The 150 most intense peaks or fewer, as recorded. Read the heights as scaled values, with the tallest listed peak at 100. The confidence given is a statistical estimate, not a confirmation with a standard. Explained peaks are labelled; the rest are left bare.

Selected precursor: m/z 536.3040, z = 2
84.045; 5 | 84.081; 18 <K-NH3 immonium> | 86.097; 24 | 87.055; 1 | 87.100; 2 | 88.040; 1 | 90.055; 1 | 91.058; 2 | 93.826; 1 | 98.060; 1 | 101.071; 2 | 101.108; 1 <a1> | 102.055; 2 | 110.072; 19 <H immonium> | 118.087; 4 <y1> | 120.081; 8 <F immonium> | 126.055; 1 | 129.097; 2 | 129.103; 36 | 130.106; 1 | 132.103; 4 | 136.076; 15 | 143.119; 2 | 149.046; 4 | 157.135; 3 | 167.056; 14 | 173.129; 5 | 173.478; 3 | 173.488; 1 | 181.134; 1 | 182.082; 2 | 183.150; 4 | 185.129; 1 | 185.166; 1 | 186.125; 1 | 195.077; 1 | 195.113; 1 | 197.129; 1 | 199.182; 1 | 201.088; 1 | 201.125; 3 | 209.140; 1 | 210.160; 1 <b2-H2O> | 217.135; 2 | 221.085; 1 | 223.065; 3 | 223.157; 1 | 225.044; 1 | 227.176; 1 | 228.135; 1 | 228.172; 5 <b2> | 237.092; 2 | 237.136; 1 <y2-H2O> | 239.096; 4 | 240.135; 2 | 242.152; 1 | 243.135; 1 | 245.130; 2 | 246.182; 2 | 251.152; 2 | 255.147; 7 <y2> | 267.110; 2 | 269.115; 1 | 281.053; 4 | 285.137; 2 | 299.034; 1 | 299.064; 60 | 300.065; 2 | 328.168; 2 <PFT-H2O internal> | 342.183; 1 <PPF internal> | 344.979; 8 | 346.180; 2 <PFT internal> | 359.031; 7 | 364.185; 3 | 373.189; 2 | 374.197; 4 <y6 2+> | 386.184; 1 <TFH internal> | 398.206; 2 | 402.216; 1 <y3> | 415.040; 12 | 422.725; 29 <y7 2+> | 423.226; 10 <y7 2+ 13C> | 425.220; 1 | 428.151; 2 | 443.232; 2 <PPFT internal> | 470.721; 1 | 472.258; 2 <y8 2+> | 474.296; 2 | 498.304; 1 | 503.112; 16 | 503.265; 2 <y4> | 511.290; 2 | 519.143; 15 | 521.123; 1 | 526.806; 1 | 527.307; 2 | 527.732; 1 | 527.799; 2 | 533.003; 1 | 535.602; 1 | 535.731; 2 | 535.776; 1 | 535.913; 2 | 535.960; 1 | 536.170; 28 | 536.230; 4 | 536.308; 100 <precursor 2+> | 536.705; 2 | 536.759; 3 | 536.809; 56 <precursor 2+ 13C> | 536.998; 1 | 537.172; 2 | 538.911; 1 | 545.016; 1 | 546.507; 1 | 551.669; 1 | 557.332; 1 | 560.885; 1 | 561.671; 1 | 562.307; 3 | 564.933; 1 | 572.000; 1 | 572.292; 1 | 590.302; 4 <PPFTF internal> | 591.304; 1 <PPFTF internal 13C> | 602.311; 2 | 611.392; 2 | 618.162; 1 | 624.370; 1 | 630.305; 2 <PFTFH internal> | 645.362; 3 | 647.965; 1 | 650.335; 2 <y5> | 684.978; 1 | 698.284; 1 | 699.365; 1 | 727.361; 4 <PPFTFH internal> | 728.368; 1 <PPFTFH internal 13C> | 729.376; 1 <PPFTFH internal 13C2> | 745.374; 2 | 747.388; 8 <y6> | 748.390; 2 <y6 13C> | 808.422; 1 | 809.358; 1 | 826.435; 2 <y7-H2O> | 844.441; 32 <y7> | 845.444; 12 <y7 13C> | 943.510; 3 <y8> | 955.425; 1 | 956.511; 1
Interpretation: KVPPFTFHV
Estimated probability: 99%
Alternatives: none in contention
Modified residues: none
Calculated mass: 1070.5913 Da
Precursor error: +2.0 ppm
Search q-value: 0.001
Taxon: Homo sapiens

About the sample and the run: The sample is from Homo sapiens. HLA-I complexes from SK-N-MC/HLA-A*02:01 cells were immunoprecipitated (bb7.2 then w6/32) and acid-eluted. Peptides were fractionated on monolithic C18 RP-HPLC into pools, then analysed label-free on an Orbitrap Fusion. Experimental condition: run type: fraction series; strain: SK-N-MC expressing HLA-A*02:01; material: cells; health: Ewing sarcoma; treatment: interferon gamma; dose: 100 IU/mL; time: 24 h; extract: HLA class I peptides (bb7.2 immunoprecipitation); fraction: 6. Enzyme field: none; sample not digested. Fragmentation by HCD; spectra measured on Orbitrap Fusion.